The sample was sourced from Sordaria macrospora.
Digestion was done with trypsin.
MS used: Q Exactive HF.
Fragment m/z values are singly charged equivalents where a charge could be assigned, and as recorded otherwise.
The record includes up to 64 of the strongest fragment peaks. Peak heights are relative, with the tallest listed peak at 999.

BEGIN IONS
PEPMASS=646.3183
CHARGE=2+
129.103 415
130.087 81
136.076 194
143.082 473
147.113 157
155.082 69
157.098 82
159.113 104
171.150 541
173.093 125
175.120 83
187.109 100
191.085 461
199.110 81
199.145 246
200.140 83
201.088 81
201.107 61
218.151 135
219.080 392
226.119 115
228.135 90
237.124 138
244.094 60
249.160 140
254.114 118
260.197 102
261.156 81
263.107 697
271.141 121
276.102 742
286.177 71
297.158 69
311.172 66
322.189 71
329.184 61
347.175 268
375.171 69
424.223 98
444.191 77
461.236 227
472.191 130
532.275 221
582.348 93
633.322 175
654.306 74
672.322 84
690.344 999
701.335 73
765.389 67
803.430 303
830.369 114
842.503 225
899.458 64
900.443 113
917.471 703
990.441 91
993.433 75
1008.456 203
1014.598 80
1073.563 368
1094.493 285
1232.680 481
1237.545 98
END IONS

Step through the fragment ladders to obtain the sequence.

The precursor, m/z 646.3183 with charge state 2+, has neutral mass 1290.622 Da.

y-ion ladder, read starting at the C-terminus, from H2O plus a proton (19.018):
y1 147.113: +128.095 = K
y2 218.151: +71.038 = A
y(n) 461.236: +243.085 = perhaps D + Q, or E + N, or G + W (order unknown)
y(n) 532.275: +71.039 = A
y(n) 633.322: +101.047 = T
y(n) 690.344: +57.022 = G
y(n) 803.430: +113.086 = L/I
y(n) 917.471: +114.041 = N
y(n) 1073.563: +156.092 = perhaps R, or G + V (order unknown)
Mass difference, last y ion to MH+: 218.07 = perhaps A + M(+15.99), or M + S (order unknown)

b ladder, read from the N-terminal end, beginning with a proton (1.007):
b2 219.080: +218.073 = perhaps A + M(+15.99), or M + S (order unknown)
b3 276.102: +57.022 = G
b4 375.171: +99.069 = V

Together the steps give [218.073]GVNLGTA[243.085]AK, with each open stretch written as its mass. I and L are not distinguished.

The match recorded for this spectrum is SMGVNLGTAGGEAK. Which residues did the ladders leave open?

- SM: calculated 218.073, observed 218.073
- GGE: calculated 243.086, observed 243.085
Whole peptide: calculated 1290.624 Da, measured 1290.622.

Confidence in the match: 99%
Explained peaks: 129.103 (y1-18); 130.087 (y1-17); 147.113 (y1); 155.082 (int(TA-18)); 157.098 (int(GV)); 173.093 (int(TA)); 191.085 (a2); 200.140 (y2-18); 201.088 (int(EA)); 218.151 (y2); 219.080 (b2); 228.135 (int(NL)); 244.094 (int(GGE)); 271.141 (int(GVN)); 276.102 (b3); 329.184 (y3-18); 347.175 (a4); 375.171 (b4); 461.236 (y5); 472.191 (b5-17); 532.275 (y6); 633.322 (y7); 690.344 (y8); 803.430 (y9); 899.458 (y10-18); 900.443 (y10-17); 917.471 (y10); 1073.563 (y12)